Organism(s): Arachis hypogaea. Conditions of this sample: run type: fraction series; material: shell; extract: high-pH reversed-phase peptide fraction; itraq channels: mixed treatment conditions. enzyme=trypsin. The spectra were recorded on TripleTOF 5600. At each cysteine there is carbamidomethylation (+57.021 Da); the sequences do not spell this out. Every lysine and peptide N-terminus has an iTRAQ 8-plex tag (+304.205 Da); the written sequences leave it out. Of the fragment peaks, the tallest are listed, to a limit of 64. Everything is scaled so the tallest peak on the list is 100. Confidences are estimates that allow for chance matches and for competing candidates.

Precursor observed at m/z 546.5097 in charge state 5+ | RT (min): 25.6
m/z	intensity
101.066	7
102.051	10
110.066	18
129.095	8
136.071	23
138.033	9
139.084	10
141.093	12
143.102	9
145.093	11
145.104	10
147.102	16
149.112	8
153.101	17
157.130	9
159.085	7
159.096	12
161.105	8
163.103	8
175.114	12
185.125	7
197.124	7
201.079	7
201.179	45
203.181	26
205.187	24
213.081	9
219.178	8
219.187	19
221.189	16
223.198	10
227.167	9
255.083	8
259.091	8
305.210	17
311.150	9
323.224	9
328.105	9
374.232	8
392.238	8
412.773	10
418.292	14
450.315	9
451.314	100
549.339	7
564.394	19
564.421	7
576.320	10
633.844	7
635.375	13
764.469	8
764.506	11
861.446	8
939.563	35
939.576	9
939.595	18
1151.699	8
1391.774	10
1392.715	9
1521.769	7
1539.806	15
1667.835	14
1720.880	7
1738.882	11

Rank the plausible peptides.
SKDPN(deam)DGSEQALLAELK
Assignment confidence: 95%
Also possible: none

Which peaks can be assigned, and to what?
451.314 [y(1)]; 564.394 [y(2)]; 764.469 [y(4)]; 392.238 [b(1)]; 412.773 [b(2)++]; 939.576 [b(3)]; 576.320 [b(5)++]; 633.844 [b(6)++]; 1667.835 [b(10)]; 1738.882 [b(11)]; 374.232 [y(4)-NH3++]; 1392.715 [b(8)-H2O]; 1521.769 [b(9)-H2O]; 1720.880 [b(11)-H2O]; 305.210 [whole tag]

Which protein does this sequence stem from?
Glutathione S-transferase (Ahy_B09g099553, A0A444XU46), residues 112 to 128; it is shared, with other genes numbering 1.